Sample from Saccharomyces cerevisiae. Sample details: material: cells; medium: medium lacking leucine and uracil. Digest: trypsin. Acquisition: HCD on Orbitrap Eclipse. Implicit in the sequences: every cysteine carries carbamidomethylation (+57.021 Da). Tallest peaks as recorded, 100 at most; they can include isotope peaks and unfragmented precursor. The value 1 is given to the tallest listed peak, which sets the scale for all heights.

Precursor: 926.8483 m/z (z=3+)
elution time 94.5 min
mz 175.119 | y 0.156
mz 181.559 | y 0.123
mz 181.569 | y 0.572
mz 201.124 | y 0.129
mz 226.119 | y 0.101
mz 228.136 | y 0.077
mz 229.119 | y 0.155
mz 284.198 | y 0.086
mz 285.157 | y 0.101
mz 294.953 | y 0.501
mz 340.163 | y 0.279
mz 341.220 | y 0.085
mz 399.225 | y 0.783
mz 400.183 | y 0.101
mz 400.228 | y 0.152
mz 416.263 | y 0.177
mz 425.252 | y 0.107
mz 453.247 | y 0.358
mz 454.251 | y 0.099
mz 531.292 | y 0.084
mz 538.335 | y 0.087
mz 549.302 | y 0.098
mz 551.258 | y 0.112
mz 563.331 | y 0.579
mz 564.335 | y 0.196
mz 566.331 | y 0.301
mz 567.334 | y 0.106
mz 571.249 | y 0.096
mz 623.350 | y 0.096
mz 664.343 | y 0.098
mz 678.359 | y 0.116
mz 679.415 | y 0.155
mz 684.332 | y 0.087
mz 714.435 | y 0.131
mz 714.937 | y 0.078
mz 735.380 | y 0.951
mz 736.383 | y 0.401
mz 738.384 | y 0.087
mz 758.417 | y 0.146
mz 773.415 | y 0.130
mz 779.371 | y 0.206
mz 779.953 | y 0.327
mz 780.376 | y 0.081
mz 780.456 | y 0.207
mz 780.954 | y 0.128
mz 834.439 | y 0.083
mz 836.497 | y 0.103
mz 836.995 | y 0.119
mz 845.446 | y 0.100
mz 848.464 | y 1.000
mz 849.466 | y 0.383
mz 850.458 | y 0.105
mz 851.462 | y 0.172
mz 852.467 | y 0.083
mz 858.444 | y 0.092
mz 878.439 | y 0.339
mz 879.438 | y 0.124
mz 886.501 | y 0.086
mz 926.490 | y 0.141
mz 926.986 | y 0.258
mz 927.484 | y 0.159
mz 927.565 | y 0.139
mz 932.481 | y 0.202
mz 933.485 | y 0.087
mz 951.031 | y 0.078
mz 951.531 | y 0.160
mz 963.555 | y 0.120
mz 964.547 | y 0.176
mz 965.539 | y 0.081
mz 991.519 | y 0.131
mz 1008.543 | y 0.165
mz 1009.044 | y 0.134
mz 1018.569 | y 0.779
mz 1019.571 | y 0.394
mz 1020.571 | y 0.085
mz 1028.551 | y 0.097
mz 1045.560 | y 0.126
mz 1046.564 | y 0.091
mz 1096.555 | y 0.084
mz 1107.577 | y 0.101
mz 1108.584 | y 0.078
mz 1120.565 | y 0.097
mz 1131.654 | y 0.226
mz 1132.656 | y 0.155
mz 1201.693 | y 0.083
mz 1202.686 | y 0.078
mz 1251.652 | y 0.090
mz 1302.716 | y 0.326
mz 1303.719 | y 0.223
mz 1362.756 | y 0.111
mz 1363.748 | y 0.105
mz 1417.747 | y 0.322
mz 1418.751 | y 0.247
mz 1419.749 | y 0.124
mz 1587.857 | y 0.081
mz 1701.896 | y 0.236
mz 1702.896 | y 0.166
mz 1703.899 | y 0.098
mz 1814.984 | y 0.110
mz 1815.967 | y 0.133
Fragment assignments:
| m/z | ion |
|---|---|
| 175.119 | y1 |
| 201.124 | a2 |
| 226.119 | int. PQ |
| 228.136 | int. NL |
| 229.119 | b2 |
| 284.198 | int. LK[+42.0106] |
| 285.157 | int. NK[+42.0106] |
| 340.163 | int. PQN |
| 341.220 | int. NLL |
| 399.225 | b3 |
| 400.183 | int. NK[+42.0106]D |
| 400.228 | b3 M+1 |
| 416.263 | y4 |
| 453.247 | int. PQNL |
| 454.251 | int. PQNL M+1 |
| 563.331 | y5 |
| 564.335 | y5 M+1 |
| 566.331 | y10++ |
| 623.350 | y11++ |
| 678.359 | y6 |
| 679.415 | int. PQNLLI |
| 735.380 | y7 |
| 736.383 | y7 M+1 |
| 738.384 | b6 |
| 758.417 | b13-H2O++ |
| 834.439 | b7-NH3 |
| 848.464 | y8 |
| 849.466 | y8 M+1 |
| 851.462 | b7 |
| 852.467 | b7 M+1 |
| 964.547 | b8 |
| 1018.569 | y9 |
| 1019.571 | y9 M+1 |
| 1020.571 | y9 M+2 |
| 1131.654 | y10 |
| 1132.656 | y10 M+1 |
| 1302.716 | y12 |
| 1303.719 | y12 M+1 |
| 1417.747 | y13 |
| 1418.751 | y13 M+1 |
| 1419.749 | y13 M+2 |
| 1587.857 | y14 |
| 1701.896 | y15 |
| 1702.896 | y15 M+1 |
| 1703.899 | y15 M+2 |
| 1814.984 | y16 |
ID: DLK[+42.0106]PQNLLINK[+42.0106]DGNLK[+42.0106]LGDFGLAR (confidence 90%)
Modified residues: acetylation on K3, acetylation on K11 and acetylation on K16
Formula: C124H204N34O38
Precursor error: +5.6 ppm
Share of listed intensity explained: 60%
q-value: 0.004
From protein: Cyclin-dependent kinase 1 (CDC28, P00546)
Protein positions: 136-159
Protein's organism: Saccharomyces cerevisiae
Stretches of unproven order: D1-L2, P4-N6, G21-A23